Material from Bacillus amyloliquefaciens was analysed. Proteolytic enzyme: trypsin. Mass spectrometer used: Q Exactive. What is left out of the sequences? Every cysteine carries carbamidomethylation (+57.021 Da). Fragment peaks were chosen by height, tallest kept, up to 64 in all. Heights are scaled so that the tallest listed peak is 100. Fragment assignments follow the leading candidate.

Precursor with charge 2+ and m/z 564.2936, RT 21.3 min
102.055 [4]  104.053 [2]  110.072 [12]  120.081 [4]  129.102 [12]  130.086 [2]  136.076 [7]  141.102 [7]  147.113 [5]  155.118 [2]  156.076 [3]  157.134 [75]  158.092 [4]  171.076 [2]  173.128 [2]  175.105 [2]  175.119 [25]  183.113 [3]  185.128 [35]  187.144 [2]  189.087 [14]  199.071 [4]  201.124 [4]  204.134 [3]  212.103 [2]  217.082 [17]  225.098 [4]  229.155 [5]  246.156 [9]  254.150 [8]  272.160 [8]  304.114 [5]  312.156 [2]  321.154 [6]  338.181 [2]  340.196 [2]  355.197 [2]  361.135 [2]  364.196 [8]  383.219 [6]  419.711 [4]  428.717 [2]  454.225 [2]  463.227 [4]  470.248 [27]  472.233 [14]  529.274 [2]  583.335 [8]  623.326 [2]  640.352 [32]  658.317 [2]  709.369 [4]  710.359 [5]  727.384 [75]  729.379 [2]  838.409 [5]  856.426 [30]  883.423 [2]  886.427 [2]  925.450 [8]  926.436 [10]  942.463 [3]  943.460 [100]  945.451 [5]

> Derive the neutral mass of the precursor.
The neutral mass is 1126.573 Da, from (m/z − 1.00728) × 2.

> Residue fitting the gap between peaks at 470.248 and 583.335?
Difference 113.087, in line with leucine or isoleucine (L/I) (residue mass 113.084).

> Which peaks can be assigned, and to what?
175.119: y(1), 246.156: y(2), 383.219: y(3), 470.248: y(4), 583.335: y(5), 640.352: y(6), 727.384: y(7), 364.196: y(7)(2+), 856.426: y(8), 428.717: y(8)(2+), 943.460: y(9), 472.233: y(9)(2+), 185.128: b(2), 272.160: b(3), 158.092: y(1)-NH3, 623.326: y(6)-NH3, 709.369: y(7)-H2O, 710.359: y(7)-NH3, 838.409: y(8)-H2O, 419.711: y(8)-H2O(2+), 925.450: y(9)-H2O, 926.436: y(9)-NH3, 463.227: y(9)-H2O(2+), 254.150: b(3)-H2O, 157.134: a(2), 173.128: internal-LS-CO, 183.113: internal-LS-H2O, 189.087: internal-SE-CO, 199.071: internal-SE-H2O, 201.124: internal-LS, 217.082: internal-SE, 225.098: internal-SH, 304.114: internal-SES, 338.181: internal-LSH, 361.135: internal-SESG, 102.055: Imm-E, 110.072: Imm-H

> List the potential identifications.
1. ALSESGLSHAR | 0.99

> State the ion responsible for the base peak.
m/z 943.460 corresponds to y(9), i.e. the last 9 residues (SESGLSHAR), charge 1+.